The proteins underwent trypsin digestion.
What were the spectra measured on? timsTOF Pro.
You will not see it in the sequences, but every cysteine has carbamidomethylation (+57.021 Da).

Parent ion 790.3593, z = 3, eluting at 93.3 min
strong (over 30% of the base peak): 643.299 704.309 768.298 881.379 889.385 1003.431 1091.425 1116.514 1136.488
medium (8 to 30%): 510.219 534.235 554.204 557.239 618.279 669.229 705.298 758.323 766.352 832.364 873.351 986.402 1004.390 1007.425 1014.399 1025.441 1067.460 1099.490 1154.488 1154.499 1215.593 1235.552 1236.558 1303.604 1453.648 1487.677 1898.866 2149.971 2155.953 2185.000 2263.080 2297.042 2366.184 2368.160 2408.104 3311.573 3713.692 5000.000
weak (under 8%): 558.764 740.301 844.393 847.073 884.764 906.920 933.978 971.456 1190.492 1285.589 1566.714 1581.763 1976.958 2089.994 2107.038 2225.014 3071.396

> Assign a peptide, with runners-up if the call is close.
[+42.0106]-MQHDDVIWSVLNGQFCSYK [very high, 99%]

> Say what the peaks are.
534.235,b8++
554.204,b4
557.239,y4
558.764,y9++
618.279,b10-H2O++
643.299,y11-NH3++
669.229,b5
704.309,y5
740.301,a6
768.298,b6
832.364,y6
881.379,b7
889.385,y7
906.920,b15++
986.402,y8-NH3
1003.431,y8
1067.460,b8
1099.490,y9-NH3
1116.514,y9
1136.488,b9-H2O
1154.488,b9
1215.593,y10
1235.552,b10-H2O
1285.589,y11-NH3